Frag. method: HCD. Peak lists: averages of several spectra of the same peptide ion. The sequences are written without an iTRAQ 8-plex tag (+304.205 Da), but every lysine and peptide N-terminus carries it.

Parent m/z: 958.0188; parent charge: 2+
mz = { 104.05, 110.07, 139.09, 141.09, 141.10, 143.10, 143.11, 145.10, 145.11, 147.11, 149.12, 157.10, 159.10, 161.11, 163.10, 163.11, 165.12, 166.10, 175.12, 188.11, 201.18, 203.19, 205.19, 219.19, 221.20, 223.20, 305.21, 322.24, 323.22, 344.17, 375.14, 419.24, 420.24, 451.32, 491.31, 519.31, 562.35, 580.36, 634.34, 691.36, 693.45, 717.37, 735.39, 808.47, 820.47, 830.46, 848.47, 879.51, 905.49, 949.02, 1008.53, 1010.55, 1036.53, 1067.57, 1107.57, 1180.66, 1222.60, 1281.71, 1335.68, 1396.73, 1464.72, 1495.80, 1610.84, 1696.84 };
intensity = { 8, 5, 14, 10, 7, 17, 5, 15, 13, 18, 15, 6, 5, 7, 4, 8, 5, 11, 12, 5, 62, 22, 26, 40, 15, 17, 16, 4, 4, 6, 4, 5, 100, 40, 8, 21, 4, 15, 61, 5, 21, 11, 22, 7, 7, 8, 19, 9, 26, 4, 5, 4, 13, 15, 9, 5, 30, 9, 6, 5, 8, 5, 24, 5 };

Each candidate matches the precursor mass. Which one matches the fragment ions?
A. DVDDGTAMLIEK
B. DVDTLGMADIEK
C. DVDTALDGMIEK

It's B: DVDTLGMADIEK. Number of matched b and y ions: 12 for A, 22 for B and 14 for C.

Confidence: 0.99
Peak identities: 451.32 (y1) | 580.36 (y2) | 693.45 (y3) | 808.47 (y4) | 879.51 (y5) | 1010.55 (y6) | 1067.57 (y7) | 1180.66 (y8) | 1281.71 (y9) | 1396.73 (y10) | 1495.80 (y11) | 420.24 (b1) | 519.31 (b2) | 634.34 (b3) | 735.39 (b4) | 848.47 (b5) | 905.49 (b6) | 1036.53 (b7) | 1107.57 (b8) | 1222.60 (b9) | 1335.68 (b10) | 1464.72 (b11) | 562.35 (y2-H2O) | 717.37 (b4-H2O) | 830.46 (b5-H2O) | 491.31 (a2) | 820.47 (a5) | 1008.53 (a7) | 949.02 (parent-H2O²⁺) | 375.14 (GMAD internal) | 104.05 (M immonium) | 305.21 (whole tag)